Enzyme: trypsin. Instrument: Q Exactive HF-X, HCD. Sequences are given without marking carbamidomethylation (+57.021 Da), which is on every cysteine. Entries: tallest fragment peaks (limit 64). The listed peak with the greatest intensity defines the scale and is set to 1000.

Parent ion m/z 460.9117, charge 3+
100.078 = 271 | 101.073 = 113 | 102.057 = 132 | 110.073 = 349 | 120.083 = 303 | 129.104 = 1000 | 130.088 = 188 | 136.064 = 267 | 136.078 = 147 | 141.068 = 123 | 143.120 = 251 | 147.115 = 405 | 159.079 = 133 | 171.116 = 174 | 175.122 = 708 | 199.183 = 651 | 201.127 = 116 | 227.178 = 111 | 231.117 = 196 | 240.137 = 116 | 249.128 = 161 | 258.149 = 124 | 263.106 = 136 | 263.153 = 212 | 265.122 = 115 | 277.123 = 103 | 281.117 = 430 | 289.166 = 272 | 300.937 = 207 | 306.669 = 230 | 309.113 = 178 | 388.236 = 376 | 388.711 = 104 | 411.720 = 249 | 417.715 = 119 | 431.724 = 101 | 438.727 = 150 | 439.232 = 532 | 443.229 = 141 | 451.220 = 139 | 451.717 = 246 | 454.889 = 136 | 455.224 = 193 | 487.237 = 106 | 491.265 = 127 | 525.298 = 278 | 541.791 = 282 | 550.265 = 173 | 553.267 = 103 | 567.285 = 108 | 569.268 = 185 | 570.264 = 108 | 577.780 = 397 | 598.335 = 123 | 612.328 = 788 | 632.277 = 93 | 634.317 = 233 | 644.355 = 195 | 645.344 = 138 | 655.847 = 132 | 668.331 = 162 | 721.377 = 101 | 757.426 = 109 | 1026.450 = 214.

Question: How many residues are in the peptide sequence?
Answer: The peptide has 11 residues.

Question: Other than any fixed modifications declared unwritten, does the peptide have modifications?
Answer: No, there is none to report.

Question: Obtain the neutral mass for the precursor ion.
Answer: 1379.713 Da, from (m/z − 1.00728) × 3.

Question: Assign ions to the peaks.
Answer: {"101.073": "immonium Q", "102.057": "immonium E", "129.104": "y1-H2O", "130.088": "y1-NH3", "136.078": "immonium Y", "147.115": "y1", "199.183": "a2", "227.178": "b2", "258.149": "y2-H2O", "567.285": "y4", "569.268": "y9-NH3(2+)", "577.780": "y9(2+)", "634.317": "y10(2+)", "668.331": "y5", "1026.450": "y8"}

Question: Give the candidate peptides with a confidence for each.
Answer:
- LIKENDTQYEK, 0.99